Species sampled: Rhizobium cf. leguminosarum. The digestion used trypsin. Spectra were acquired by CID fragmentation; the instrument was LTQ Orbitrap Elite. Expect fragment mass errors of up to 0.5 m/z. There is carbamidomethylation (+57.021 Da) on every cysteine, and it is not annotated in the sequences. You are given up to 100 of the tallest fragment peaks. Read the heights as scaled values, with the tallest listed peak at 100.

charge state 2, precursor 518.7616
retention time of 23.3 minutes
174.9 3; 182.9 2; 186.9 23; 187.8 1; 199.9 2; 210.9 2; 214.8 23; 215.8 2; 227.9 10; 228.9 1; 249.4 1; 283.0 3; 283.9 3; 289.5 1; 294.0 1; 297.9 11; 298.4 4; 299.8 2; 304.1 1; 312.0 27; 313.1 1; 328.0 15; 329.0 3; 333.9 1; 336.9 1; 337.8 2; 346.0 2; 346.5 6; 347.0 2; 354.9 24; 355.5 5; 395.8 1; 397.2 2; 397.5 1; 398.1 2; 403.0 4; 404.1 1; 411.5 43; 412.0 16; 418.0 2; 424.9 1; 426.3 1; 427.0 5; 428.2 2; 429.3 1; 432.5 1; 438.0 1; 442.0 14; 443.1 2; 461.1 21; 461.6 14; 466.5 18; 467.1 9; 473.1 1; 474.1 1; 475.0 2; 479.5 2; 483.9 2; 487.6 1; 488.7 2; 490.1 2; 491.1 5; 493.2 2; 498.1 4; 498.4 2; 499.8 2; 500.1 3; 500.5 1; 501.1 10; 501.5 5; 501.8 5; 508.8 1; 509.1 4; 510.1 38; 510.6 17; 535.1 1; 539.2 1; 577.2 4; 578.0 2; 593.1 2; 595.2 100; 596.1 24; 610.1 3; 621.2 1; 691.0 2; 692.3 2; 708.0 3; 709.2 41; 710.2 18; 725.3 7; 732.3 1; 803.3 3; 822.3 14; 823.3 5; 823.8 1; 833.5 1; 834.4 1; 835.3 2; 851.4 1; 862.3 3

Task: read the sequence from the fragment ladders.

The precursor appears at m/z 518.7616 with charge 2+; its neutral mass is 1035.509 Da.

y series (read from the C-terminus; start 19.018, water plus a proton):
y1 174.9: +155.9 = R
y2 312.0: +137.1 = H
y3 427.0: +115.0 = D
y4 498.1: +71.1 = A
y5 595.2: +97.1 = P
y6 709.2: +114.0 = N
y7 822.3: +113.1 = L/I
From the last y ion up to MH+: 214.2 = a gap that fits D + V, or L/I + T (order open)

b ladder, read from the N-terminal end, beginning with a proton (1.007):
b2 214.8: +213.8 = a gap that fits D + V, or L/I + T (order open)
b3 328.0: +113.2 = L/I
b4 442.0: +114.0 = N
b6 610.1: +168.1 = a gap that fits A + P (order open)
b7 725.3: +115.2 = D
b8 862.3: +137.0 = H
What is left from the last b ion to MH+ less water: 156.2 = R

That gives <213.8>LNPADHR; these steps do not settle the rest. Leu and Ile weigh the same, so both are written L.

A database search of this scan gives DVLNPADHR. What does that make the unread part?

213.8 Da is DV, whose residues add up to 214.095.
Total: 1035.510 Da calculated, 1035.509 Da from the precursor.

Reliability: almost certain
Ions assigned: 595.2 is y5, 411.5 is y7 2+, 709.2 is y6, 510.1 is parent-H2O 2+, 312.0 is y2, 354.9 is y6 2+, 596.1 is y5 iso1, 186.9 is a2, 214.8 is b2, 461.1 is y8 2+, 710.2 is y6 iso1, 510.6 is parent-NH3 2+, 328.0 is b3, 442.0 is b4, 822.3 is y7, 297.9 is y5 2+, 725.3 is b7, 427.0 is y3, 823.3 is y7 iso1, 577.2 is y5-H2O, 498.1 is y4, 174.9 is y1, 862.3 is b8, 610.1 is b6, 443.1 is b4 iso1, 428.2 is y3 iso1